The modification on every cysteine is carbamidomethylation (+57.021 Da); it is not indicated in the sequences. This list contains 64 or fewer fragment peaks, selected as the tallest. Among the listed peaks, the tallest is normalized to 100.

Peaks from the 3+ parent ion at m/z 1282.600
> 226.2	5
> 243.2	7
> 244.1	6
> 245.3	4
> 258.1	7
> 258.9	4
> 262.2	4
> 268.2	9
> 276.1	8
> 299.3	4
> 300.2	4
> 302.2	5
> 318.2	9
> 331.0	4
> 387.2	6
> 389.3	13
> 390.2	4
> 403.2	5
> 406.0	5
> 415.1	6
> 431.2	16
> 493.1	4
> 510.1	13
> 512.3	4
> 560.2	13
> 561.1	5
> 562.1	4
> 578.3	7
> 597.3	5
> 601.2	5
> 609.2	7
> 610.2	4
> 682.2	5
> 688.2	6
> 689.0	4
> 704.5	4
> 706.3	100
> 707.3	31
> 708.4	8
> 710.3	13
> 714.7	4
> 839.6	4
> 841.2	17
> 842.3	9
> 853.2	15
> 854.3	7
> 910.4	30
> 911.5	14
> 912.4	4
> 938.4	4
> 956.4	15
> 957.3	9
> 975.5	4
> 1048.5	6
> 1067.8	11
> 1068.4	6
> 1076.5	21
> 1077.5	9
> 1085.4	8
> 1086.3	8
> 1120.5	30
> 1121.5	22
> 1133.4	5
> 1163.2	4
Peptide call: [Gln->pyro-Glu]-QRIESLMDEQSFEEFNQGMLSENPLGFPGYLEK
Confidence in the match: near certain, 99%
Theoretical neutral mass: 3844.7600 Da
Explained intensity: 65%
Bonds covered: 15 of 32
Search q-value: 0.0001
Protein: Acetyl-coenzyme A carboxylase carboxyl transferase subunit beta (accD, C0SP93)
Location: 64-96
Organism: Bacillus subtilis
Measured neutral mass: 3844.778 Da
Order not shown by the fragments: Q1-R2, I3-E4, Q10-G18, M19-N23, G26-F27, G29-Y30, E32-K33
Peak assignments: 706.3 [y6] | 707.3 [y6 isotope] | 1120.5 [y10] | 910.4 [y8] | 1121.5 [y10 isotope] | 1076.5 [b18 2+] | 841.2 [b7] | 956.4 [b8] | 853.2 [b14 2+ or y7] | 911.5 [y8 isotope] | 710.3 [b6] | 510.1 [b4] | 389.3 [y3] | 957.3 [b8 isotope] | 268.2 [b2] | 842.3 [b7 isotope] | 1085.4 [b9] | 276.1 [y2] | 609.2 [y5] | 258.1 [y2-H2O] | 1068.4 [b9-NH3] | 597.3 [b5] | 938.4 [b8-H2O] | 512.3 [y9 2+] | 390.2 [y3 isotope]

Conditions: Species of origin: Bacillus subtilis subsp. subtilis NCIB 3610 = ATCC 6051 = DSM 10. Digest: trypsin. Fragmentation by HCD. Fragment m/z values are accurate only to about 0.5.